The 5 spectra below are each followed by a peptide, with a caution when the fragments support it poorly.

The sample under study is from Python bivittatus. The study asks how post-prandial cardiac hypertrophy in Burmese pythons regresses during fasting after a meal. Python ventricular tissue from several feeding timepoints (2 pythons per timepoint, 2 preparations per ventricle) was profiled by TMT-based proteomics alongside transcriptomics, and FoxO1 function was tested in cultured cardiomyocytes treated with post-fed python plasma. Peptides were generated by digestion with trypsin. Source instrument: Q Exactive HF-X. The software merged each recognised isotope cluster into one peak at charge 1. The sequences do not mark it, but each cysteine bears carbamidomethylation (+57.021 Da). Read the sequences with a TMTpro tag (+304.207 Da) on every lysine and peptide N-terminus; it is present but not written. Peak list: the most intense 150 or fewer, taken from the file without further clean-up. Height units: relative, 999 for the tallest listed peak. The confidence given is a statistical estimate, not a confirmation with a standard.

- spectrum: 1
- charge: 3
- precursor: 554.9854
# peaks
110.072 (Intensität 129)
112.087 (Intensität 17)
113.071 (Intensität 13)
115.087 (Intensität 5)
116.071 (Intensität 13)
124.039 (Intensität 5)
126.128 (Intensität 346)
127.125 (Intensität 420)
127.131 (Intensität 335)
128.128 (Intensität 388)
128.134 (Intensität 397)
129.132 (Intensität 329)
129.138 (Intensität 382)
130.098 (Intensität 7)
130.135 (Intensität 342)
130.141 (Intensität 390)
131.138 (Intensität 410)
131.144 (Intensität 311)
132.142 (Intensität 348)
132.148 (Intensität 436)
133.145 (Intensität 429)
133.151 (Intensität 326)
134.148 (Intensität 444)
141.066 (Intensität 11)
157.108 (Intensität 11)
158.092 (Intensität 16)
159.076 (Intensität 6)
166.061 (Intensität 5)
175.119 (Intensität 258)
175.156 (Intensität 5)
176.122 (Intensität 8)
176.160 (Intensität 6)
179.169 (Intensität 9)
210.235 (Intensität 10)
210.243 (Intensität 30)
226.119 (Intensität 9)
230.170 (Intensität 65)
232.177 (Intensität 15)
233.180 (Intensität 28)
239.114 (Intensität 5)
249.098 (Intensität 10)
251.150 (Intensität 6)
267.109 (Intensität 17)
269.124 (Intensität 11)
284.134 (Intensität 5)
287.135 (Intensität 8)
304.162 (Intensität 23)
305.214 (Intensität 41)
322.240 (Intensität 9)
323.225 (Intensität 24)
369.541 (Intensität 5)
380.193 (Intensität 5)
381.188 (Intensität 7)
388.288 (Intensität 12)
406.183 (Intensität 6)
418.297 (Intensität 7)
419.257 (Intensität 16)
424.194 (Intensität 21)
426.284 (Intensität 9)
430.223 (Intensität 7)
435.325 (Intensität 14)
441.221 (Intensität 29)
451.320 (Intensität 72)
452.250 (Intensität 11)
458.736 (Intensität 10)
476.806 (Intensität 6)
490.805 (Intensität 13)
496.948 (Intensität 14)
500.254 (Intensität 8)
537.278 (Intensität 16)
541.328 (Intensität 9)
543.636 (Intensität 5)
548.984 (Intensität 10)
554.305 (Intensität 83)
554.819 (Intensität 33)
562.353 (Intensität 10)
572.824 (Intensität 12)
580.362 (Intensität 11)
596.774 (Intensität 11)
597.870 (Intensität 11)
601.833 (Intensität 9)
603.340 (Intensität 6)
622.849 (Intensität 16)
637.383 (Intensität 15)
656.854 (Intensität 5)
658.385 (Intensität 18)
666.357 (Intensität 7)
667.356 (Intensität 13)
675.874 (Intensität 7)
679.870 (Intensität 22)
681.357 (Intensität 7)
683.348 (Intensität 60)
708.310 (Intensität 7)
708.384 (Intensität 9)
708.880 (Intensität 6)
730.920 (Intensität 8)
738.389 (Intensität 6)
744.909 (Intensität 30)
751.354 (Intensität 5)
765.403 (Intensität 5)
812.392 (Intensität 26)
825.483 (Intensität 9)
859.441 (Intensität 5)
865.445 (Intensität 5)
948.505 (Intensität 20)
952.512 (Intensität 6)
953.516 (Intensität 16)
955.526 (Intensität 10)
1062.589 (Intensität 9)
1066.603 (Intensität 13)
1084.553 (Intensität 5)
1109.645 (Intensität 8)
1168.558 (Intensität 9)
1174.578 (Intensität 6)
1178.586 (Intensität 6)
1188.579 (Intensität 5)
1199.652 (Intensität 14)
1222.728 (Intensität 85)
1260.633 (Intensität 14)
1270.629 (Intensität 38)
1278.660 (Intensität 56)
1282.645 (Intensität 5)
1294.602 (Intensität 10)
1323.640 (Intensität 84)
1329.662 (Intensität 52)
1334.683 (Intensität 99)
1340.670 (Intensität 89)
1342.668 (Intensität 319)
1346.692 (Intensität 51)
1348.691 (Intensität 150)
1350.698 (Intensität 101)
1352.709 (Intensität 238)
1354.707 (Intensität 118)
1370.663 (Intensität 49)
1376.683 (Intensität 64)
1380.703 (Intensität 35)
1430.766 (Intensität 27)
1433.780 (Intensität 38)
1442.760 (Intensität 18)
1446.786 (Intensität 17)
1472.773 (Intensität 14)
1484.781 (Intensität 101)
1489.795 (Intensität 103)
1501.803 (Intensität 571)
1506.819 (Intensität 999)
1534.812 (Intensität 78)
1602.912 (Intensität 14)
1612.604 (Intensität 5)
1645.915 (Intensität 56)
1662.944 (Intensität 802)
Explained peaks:
m/z 175.119: y1
m/z 304.162: y2
m/z 441.221: y3
m/z 683.348: y5
m/z 812.392: y6
m/z 622.849: y7++
m/z 419.257: b1
m/z 426.284: b2++
m/z 490.805: b3++
m/z 1109.645: b4
m/z 1222.728: b5
m/z 157.108: y1-H2O
m/z 158.092: y1-NH3
m/z 287.135: y2-NH3
m/z 424.194: y3-NH3
m/z 537.278: y4-NH3
m/z 548.984: parent-H2O+++
m/z 1662.944: parent
m/z 110.072: imm. H
m/z 112.087: imm. R-NH3
m/z 305.214: cleaved tag
m/z 126.128: reporter
m/z 127.125: reporter
m/z 127.131: reporter
m/z 128.128: reporter
m/z 128.134: reporter
m/z 129.132: reporter
m/z 129.138: reporter
m/z 130.135: reporter
m/z 130.141: reporter
m/z 131.138: reporter
m/z 131.144: reporter
m/z 132.142: reporter
m/z 132.148: reporter
m/z 133.145: reporter
m/z 133.151: reporter
m/z 134.148: reporter
m/z 176.122: y1 isotope
Rank 1: NKEELHER
P(correct): 0.90
Mods: only the fixed ones; Species: Python bivittatus

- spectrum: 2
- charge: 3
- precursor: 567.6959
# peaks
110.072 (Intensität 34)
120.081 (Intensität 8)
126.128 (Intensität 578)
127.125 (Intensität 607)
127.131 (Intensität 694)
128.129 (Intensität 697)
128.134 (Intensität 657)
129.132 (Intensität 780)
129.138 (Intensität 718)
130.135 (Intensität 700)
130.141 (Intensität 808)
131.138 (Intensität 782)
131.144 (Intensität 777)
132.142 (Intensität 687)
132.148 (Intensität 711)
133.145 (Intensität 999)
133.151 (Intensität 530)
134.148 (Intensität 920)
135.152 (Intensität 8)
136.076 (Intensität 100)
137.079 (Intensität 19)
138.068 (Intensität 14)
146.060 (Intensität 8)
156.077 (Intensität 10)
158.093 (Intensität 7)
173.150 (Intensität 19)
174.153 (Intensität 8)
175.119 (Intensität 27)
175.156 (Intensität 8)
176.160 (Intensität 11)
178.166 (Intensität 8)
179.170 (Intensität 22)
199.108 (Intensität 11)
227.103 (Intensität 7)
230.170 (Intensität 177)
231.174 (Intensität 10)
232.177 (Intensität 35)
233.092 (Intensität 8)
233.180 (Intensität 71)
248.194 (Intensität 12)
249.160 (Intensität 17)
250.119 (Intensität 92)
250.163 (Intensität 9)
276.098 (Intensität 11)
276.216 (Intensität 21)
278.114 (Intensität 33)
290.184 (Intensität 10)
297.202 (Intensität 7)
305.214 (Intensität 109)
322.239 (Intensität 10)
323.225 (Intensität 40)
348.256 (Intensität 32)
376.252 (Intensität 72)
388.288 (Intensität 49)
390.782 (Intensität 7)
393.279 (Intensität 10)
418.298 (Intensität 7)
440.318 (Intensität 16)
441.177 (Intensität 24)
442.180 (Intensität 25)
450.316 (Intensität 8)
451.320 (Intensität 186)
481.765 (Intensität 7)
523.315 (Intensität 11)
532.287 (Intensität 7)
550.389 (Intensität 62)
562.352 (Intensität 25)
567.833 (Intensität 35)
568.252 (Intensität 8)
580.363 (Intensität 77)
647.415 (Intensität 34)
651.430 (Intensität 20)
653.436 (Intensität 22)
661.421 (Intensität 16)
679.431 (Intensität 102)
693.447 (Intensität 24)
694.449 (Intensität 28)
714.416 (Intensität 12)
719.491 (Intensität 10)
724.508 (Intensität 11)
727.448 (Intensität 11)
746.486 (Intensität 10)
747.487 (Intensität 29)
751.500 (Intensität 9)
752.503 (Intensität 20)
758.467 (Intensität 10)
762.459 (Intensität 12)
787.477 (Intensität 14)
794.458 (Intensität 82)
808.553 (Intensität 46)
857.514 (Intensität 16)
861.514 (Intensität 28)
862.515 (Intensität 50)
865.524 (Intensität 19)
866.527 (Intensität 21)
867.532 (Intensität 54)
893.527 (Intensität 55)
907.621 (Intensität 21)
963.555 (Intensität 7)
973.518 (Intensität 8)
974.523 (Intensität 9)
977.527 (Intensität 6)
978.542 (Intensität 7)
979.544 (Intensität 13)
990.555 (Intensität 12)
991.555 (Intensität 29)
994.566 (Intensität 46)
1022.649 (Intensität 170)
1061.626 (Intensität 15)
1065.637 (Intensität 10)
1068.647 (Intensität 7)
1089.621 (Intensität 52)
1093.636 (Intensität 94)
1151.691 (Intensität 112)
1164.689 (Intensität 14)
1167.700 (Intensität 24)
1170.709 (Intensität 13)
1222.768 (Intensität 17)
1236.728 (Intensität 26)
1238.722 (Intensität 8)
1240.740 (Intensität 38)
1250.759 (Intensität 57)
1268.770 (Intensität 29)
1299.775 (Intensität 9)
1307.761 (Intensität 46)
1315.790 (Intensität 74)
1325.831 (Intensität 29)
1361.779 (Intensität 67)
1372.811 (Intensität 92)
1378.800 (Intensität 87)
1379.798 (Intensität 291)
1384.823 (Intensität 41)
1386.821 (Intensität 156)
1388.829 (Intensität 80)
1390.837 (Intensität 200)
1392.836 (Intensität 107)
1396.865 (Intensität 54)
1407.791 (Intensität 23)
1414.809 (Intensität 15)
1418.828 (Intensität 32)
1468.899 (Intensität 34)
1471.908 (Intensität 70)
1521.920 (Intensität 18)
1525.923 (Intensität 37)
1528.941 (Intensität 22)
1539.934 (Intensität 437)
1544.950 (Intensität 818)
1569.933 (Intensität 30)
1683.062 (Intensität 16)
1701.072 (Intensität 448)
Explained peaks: -
Rank 1: unassigned

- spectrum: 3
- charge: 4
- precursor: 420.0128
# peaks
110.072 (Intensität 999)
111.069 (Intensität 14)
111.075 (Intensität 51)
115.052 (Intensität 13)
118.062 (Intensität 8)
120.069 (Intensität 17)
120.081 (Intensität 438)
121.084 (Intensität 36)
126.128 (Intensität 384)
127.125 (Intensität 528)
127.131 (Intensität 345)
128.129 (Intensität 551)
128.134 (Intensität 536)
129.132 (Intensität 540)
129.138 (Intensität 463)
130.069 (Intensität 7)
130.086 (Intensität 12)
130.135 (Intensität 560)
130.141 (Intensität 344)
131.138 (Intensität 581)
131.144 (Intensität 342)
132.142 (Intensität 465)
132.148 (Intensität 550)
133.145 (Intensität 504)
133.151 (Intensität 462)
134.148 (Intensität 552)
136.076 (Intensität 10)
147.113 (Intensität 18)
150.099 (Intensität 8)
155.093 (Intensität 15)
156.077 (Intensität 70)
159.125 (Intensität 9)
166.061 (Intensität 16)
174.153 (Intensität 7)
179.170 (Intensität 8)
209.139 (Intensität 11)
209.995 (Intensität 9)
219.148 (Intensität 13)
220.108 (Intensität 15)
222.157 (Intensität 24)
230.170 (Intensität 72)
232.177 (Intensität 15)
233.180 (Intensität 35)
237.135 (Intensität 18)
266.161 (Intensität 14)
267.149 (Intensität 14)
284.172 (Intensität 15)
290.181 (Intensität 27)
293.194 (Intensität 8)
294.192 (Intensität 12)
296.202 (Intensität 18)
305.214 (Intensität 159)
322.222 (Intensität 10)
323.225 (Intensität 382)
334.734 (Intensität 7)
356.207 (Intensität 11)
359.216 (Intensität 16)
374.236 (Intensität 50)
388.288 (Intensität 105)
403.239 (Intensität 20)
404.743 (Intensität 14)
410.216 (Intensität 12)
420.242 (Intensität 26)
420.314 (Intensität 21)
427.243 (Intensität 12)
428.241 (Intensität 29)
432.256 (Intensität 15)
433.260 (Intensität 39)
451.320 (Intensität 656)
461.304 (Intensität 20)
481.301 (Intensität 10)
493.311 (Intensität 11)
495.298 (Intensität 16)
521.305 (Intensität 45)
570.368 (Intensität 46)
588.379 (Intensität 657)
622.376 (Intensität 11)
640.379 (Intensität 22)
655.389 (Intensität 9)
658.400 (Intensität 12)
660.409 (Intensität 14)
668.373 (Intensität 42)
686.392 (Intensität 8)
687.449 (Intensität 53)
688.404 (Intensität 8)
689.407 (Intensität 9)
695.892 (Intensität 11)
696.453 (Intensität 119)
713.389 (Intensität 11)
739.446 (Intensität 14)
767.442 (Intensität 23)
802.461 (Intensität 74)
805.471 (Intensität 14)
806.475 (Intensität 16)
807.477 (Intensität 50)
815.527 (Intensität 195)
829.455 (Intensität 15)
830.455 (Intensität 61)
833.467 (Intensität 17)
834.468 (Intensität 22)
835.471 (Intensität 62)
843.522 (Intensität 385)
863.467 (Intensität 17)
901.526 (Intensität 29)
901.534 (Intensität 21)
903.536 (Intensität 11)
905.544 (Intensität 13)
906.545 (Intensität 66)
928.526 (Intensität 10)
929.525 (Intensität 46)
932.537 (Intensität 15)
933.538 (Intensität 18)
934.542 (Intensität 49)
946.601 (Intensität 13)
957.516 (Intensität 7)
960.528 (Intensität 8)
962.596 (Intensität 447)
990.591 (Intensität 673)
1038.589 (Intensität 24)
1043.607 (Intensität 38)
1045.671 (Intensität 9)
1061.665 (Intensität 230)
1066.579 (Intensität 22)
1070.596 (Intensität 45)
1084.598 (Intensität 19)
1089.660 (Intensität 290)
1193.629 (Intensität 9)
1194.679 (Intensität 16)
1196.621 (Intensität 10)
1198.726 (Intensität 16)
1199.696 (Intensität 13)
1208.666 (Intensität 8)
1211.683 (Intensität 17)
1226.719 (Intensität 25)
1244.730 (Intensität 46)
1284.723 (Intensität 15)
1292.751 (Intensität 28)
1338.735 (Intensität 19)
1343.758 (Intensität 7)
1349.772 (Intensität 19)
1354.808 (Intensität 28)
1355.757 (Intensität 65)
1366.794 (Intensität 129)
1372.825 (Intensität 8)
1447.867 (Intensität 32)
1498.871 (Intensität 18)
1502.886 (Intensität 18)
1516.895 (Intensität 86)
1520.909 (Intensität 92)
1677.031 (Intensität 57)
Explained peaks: -
Rank 1: none found

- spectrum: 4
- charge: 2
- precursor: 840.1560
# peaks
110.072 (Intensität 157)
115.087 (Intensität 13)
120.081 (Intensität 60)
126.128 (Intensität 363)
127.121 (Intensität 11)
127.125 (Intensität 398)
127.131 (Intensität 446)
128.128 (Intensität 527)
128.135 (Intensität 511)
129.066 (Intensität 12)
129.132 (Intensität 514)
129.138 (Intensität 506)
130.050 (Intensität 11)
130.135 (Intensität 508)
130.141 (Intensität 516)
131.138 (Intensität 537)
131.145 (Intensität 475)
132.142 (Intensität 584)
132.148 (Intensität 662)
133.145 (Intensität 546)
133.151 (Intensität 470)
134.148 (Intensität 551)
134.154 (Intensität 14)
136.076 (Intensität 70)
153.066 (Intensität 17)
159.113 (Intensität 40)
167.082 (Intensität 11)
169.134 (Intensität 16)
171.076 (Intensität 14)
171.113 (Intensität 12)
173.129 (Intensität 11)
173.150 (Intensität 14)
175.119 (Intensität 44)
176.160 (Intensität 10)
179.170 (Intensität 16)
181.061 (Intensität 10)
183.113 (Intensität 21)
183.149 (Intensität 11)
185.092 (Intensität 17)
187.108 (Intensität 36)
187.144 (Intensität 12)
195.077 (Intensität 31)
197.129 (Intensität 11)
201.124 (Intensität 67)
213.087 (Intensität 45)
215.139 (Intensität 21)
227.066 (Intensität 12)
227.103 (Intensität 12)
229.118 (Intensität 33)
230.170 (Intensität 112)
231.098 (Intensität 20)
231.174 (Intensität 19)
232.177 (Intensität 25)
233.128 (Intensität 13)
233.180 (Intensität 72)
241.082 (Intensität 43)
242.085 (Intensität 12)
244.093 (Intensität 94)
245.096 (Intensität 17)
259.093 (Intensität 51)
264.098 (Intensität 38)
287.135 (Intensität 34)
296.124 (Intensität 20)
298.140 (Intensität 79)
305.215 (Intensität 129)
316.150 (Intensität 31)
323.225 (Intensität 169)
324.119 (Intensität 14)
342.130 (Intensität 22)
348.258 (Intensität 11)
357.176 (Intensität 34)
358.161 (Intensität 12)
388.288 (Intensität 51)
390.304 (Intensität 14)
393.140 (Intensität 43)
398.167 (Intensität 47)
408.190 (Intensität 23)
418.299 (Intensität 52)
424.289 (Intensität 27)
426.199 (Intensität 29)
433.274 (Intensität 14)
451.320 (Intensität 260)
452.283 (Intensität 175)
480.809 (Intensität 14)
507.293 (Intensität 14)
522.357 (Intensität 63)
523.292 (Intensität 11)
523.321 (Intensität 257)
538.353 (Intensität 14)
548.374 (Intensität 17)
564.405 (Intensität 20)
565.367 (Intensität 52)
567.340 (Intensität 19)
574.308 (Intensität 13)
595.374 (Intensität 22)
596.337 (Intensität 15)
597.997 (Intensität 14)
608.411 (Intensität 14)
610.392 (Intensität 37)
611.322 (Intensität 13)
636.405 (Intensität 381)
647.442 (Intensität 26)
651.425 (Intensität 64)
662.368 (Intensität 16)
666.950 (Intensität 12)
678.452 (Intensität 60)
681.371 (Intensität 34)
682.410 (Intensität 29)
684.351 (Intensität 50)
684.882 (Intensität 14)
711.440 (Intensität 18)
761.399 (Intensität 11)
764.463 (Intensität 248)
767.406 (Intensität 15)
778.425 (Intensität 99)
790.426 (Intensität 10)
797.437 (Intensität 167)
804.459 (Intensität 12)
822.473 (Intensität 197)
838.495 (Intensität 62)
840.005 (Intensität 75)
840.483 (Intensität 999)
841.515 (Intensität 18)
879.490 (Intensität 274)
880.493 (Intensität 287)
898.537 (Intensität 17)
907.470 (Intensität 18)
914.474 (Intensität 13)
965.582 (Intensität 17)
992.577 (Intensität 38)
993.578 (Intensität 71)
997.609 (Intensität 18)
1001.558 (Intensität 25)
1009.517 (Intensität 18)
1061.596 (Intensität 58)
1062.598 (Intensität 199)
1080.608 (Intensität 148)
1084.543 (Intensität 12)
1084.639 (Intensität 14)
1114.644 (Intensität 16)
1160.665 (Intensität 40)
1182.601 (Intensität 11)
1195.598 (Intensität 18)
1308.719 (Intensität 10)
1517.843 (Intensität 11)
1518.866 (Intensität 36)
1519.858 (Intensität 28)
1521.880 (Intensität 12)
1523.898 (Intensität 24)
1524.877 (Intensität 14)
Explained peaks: -
Rank 1: unidentified

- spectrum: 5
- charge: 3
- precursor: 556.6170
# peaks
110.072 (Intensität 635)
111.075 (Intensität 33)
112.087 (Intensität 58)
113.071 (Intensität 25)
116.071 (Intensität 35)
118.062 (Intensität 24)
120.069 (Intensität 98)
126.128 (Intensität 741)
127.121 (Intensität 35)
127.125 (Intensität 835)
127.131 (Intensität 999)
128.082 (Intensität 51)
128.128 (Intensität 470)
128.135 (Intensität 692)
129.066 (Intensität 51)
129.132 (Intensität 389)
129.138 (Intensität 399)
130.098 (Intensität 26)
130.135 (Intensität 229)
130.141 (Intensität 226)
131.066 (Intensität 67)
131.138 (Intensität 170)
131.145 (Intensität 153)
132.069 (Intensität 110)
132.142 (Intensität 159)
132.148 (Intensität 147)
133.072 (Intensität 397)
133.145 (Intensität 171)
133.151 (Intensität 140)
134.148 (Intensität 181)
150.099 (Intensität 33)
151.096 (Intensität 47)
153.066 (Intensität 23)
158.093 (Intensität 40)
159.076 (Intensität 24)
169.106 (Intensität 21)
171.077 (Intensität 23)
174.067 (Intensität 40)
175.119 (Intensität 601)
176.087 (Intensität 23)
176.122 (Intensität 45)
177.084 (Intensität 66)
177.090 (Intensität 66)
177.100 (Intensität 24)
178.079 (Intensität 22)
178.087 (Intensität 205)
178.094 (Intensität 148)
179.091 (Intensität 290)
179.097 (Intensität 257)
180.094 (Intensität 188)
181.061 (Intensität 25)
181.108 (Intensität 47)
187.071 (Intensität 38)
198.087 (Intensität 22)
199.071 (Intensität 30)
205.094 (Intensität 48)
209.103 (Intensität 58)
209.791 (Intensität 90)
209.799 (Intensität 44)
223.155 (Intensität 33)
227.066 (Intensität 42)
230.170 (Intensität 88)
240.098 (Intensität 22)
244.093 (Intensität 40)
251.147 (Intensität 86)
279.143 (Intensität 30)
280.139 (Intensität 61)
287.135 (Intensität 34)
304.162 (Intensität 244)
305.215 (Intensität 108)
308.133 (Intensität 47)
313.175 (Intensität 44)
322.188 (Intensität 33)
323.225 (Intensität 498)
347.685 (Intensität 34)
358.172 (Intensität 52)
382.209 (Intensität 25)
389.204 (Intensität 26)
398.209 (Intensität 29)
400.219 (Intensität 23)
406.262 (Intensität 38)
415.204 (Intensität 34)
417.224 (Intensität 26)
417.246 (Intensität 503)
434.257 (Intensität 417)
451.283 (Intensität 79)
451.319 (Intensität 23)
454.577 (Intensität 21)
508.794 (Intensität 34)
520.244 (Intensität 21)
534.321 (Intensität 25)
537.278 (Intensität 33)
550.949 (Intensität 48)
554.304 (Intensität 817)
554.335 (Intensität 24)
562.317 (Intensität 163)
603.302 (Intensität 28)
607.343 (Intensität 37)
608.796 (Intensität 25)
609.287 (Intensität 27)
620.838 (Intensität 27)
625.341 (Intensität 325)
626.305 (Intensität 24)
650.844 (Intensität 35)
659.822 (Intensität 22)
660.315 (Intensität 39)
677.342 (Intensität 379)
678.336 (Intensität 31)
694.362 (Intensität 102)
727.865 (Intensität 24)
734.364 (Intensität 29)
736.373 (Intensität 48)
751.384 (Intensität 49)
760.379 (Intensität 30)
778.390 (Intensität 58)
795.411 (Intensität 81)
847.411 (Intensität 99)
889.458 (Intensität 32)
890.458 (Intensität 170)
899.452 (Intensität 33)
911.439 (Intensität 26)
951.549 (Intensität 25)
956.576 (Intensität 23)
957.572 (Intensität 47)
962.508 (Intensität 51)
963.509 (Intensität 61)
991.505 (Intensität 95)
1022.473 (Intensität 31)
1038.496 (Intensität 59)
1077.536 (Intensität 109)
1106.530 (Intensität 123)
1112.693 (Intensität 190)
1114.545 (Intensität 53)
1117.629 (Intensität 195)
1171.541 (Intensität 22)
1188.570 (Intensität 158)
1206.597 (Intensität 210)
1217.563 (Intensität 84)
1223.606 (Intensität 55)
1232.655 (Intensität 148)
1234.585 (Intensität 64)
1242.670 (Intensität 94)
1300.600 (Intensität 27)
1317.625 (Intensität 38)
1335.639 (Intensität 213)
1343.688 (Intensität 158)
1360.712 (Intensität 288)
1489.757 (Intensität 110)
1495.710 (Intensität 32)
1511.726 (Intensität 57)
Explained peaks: -
Rank 1: no confident match